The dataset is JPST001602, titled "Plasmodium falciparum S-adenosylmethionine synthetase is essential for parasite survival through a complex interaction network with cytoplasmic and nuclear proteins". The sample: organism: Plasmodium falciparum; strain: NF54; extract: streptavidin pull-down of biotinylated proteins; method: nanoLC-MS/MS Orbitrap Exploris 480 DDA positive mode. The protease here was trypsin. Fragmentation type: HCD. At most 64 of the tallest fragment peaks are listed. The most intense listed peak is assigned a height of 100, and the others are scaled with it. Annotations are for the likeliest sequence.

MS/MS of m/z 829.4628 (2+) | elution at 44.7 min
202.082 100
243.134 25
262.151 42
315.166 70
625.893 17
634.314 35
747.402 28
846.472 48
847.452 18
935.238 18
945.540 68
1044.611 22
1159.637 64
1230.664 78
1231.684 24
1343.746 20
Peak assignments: 262.151 is y2; 634.314 is y6; 747.402 is y7; 846.472 is y8; 945.540 is y9; 1044.611 is y10; 1159.637 is y11; 1230.664 is y12; 1343.746 is y13; 202.082 is b2; 315.166 is b3
Ranked matches:
1. SNILADVVVLGLSDSR (confidence 99%)
PTMs: none
Formula: C71H124N20O25
Calculated mass: 1656.9046 Da
Matched intensity: 85%
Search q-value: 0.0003
Observed mass: 1656.911 Da
Order not fixed by the main ion series: S1-N2, G11-D14, S15-R16